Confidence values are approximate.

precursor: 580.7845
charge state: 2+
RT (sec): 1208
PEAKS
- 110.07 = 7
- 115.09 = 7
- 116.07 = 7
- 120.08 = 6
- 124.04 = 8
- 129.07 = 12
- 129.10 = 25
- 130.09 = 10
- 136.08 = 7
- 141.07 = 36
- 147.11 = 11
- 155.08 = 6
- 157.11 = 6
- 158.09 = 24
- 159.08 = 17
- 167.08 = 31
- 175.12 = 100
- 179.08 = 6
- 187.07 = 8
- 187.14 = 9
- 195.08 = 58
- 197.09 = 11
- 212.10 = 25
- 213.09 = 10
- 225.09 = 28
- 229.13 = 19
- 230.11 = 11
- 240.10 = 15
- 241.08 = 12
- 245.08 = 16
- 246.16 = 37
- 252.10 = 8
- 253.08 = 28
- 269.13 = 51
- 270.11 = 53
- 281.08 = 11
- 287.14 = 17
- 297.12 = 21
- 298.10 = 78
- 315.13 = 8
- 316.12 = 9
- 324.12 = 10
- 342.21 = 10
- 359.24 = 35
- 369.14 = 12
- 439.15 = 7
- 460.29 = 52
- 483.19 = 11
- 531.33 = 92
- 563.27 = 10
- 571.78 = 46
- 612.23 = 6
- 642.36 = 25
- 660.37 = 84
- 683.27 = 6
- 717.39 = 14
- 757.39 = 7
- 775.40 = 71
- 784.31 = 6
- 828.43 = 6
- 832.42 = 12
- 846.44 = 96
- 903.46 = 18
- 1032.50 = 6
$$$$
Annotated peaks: y1 +R at 175.12, y2 +A at 246.16, y3 +L at 359.24, y4 +T at 460.29, y5 +A at 531.33, y6 +E at 660.37, y7 +D at 775.40, y8 +A at 846.44, y9 +E[Carbamidomethyl] at 1032.50, b2 +QE[Carbamidomethyl] at 315.13, y1-18 at 157.11, y1-17 at 158.09, y2-17 at 229.13, y3-17 at 342.21, y6-18 at 642.36, y7-18 at 757.39, y8-18 at 828.43, b2-18 at 297.12, b2-17 at 298.10, b3-17 at 369.14, b4-18 at 483.19, b5-18 at 612.23, b6-18 at 683.27, b7-18 at 784.31, a2 at 287.14, precursor-18^2+ at 571.78, internal AD-28 at 159.08, internal AD at 187.07, internal DE at 245.08, internal ADE at 316.12
Top candidate: QE[Carbamidomethyl]ADEATLAR 75%

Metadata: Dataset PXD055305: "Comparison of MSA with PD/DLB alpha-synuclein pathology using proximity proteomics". Species: Homo sapiens. Experimental condition: material: post-mortem brain sections (striatum and midbrain, pooled); extract: streptavidin bead capture of BAR-biotinylated proteins. The proteins had been digested by trypsin. Which instrument and fragmentation? Orbitrap Fusion and HCD.